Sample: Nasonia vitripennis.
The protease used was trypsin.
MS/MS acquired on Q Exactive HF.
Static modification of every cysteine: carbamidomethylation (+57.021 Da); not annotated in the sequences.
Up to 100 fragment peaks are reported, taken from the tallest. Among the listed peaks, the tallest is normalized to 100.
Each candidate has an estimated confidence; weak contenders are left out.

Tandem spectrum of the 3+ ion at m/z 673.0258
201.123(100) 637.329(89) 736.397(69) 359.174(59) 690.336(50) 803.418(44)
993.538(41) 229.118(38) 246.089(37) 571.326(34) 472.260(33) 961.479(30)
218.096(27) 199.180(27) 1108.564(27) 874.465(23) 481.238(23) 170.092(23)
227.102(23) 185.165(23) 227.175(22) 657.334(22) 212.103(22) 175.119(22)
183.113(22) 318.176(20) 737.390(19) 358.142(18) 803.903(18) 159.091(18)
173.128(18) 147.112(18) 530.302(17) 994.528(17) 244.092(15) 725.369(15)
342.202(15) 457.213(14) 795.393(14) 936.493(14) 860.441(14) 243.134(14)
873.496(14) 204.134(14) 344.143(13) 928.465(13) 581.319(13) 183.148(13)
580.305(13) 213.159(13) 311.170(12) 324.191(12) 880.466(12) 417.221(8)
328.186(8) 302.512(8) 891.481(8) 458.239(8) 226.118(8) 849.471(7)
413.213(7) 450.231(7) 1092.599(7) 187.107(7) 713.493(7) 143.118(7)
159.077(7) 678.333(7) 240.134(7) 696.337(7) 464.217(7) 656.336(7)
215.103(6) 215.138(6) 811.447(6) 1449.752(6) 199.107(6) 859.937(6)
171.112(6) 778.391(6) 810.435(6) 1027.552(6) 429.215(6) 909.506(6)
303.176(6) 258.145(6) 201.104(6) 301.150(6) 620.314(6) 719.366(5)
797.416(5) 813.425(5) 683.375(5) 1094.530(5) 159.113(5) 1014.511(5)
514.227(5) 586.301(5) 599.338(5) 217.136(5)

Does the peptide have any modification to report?
Nope.

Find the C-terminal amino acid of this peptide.
It is arginine (R).

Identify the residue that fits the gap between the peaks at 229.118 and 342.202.
Gap 113.084: leucine or isoleucine (L/I), residue mass 113.084.

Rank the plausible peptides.
EVLGSLPNVFSALCLNQR [99%]

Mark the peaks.
175.119: y1, 303.176: y2, 417.221: y3, 530.302: y4, 690.336: y5, 803.418: y6, 874.465: y7, 961.479: y8, 1108.564: y9, 229.118: b2, 342.202: b3, 599.338: b6, 810.435: b8, 909.506: b9, 429.215: y7-NH3^2+, 324.191: b3-H2O, 581.319: b6-H2O, 891.481: b9-H2O, 201.123: a2, 240.134: internal-LGS-H2O, 258.145: internal-LGS, 311.170: internal-PNV, 458.239: internal-PNVF

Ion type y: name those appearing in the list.
y1, y2, y3, y4, y5, y6, y7, y8 and y9.

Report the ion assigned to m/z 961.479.
Identity of m/z 961.479: y8 - the last 8 residues (SALCLNQR), charge 1+.

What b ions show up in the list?
b2, b3, b6, b8 and b9.

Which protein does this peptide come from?
E3 ubiquitin-protein ligase TRIP12 (A0A7M7QLQ5), residues 666 to 683 (other genes whose proteins hold it: 7).